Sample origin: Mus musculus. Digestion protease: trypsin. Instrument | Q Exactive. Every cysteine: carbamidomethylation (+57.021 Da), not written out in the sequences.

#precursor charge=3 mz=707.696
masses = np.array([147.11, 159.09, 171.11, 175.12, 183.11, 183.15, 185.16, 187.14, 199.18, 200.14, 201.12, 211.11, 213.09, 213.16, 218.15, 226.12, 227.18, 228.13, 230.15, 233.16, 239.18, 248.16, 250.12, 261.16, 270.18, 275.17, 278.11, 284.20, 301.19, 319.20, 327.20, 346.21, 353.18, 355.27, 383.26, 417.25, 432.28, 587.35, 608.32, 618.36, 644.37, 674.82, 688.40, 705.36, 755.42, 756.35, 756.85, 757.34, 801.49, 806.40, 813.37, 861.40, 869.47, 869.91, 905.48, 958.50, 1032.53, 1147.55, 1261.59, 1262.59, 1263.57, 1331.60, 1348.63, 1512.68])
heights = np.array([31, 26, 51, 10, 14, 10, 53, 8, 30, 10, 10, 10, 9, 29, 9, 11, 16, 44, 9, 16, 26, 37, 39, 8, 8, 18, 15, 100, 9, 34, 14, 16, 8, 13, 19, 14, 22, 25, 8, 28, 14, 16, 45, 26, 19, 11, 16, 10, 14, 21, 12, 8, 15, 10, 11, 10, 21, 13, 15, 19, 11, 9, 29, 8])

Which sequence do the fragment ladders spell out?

With m/z 707.696 and charge 3+, the precursor has a neutral mass of 2120.066 Da.

From the C-terminus, the y series, with water plus one proton (19.018) as its origin:
y1 147.11: +128.09 = K
y2 248.16: +101.05 = T
y3 319.20: +71.04 = A
y4 432.28: +113.08 = L/I
y5 618.36: +186.08 = W
y6 755.42: +137.06 = H
y7 869.47: +114.05 = N
y8 1032.53: +163.06 = Y
y9 1147.55: +115.02 = D
y10 1261.59: +114.04 = N
y11 1348.63: +87.04 = S
Taking the last y ion from MH+ leaves 772.44 = a stretch of undetermined residues

Stepping through the b ions from the N-terminus, beginning from a proton (1.007):
b2 171.11: +170.10 = a gap consistent with A + V, or G + L/I
b3 284.20: +113.09 = L/I
b4 383.26: +99.06 = V

The complement of y 1348.63 lies 390.19 from b 383.26: a stretch of undetermined residues

Putting the steps together: {170.10}LV{390.19}SNDYNHWLATK. This is not a full sequence. L = Leu or Ile.

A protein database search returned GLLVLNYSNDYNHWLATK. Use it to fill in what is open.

Gap 170.10 -> GL (170.106)
Gap 390.19 -> LNY (390.190)
Its calculated mass is 2120.069 Da, and the precursor gives 2120.066.

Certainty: 99%
Assigned peaks: [(147.11, "y1+"), (159.09, "W immonium"), (171.11, "b2+"), (185.16, "int(LV-CO)"), (199.18, "int(LL-CO)"), (200.14, "int(LN-CO)"), (213.16, "int(LV)"), (227.18, "int(LL)"), (228.13, "int(LN)"), (230.15, "y2-H2O+"), (248.16, "y2+"), (250.12, "int(NY-CO)"), (278.11, "int(NY)"), (284.20, "b3+"), (301.19, "y3-H2O+"), (319.20, "y3+"), (327.20, "int(VLN)"), (355.27, "a4+"), (383.26, "b4+"), (432.28, "y4+"), (618.36, "y5+"), (674.82, "y11++"), (755.42, "y6+"), (756.35, "y12++"), (756.85, "y12++ M+1"), (813.37, "y13++"), (861.40, "y14-NH3++"), (869.47, "y7+"), (869.91, "y14++"), (1032.53, "y8+"), (1147.55, "y9+"), (1261.59, "y10+"), (1331.60, "y11-NH3+"), (1348.63, "y11+")]